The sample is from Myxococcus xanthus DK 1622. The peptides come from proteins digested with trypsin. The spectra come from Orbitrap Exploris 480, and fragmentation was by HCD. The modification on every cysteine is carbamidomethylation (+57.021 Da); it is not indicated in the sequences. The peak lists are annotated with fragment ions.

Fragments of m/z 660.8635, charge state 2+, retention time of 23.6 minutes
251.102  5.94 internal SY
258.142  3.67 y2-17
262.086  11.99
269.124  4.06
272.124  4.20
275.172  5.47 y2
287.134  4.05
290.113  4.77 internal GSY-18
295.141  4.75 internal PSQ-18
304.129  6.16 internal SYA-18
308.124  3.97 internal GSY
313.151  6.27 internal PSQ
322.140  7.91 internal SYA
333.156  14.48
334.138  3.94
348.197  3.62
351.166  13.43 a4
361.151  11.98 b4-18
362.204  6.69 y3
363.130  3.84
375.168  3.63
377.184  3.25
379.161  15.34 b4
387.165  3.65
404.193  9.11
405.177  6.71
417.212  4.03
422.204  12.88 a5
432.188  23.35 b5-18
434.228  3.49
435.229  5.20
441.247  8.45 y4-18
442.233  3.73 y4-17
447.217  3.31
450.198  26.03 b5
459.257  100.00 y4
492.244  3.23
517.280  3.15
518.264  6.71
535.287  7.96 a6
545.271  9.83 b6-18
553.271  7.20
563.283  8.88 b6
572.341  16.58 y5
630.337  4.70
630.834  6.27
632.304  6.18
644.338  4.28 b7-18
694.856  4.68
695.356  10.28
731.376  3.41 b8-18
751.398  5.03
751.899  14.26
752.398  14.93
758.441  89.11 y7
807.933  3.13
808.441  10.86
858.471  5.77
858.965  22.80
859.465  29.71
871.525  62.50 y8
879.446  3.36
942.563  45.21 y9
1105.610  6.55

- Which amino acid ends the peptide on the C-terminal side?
  It is lysine (K).

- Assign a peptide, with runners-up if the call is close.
  AGSYAIVSLPSQK [near certain, 99%]

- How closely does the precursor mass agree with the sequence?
  From the calculated m/z, 660.8615, an error of +3.0 ppm follows.

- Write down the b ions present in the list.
  b4, b5 and b6.

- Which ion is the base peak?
  m/z 459.257 corresponds to y4, i.e. the last 4 residues (PSQK), charge 1+.

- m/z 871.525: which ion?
  The annotation at m/z 871.525 is y8, which stands for the last 8 residues (IVSLPSQK), charge 1+.